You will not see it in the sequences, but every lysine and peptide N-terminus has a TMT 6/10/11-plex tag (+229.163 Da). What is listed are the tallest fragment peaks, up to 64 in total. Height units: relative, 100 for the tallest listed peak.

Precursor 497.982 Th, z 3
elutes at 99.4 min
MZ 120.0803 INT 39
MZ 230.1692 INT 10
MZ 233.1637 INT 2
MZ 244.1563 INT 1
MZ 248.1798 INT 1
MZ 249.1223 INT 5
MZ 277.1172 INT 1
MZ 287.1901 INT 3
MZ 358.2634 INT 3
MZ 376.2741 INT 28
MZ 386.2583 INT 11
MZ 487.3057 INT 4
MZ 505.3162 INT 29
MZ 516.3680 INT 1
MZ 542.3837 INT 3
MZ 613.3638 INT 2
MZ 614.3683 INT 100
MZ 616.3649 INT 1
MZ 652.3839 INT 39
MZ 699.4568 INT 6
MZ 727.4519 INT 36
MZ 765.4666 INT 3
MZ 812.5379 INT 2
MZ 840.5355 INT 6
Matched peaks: 376.2741 [y1], 505.3162 [y2], 652.3839 [y3], 765.4666 [y4], 287.1901 [b1], 386.2583 [b2], 614.3683 [b4], 727.4519 [b5], 840.5355 [b6], 487.3057 [y2-H2O], 244.1563 [y2-H2O++], 358.2634 [a2], 699.4568 [a5], 812.5379 [a6], 249.1223 [FE-CO internal], 277.1172 [FE internal], 120.0803 [immonium F], 230.1692 [whole tag]
Likeliest peptide: GVIDLIFEK (prob. 99%)
Modifications: only the fixed ones
Calculated monoisotopic mass: 1490.9114 Da
Bond coverage: 7 of 8
Taxon: Homo sapiens
Observed mass: 1490.924 Da
Order not shown by the fragments: I3-D4

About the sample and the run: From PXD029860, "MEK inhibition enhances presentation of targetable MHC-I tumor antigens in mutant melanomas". Species of origin: Homo sapiens. Conditions of this sample: strain: SK-MEL-28; material: melanoma cells. The protease here was trypsin. Recorded with HCD fragmentation (instrument: Orbitrap Exploris 480).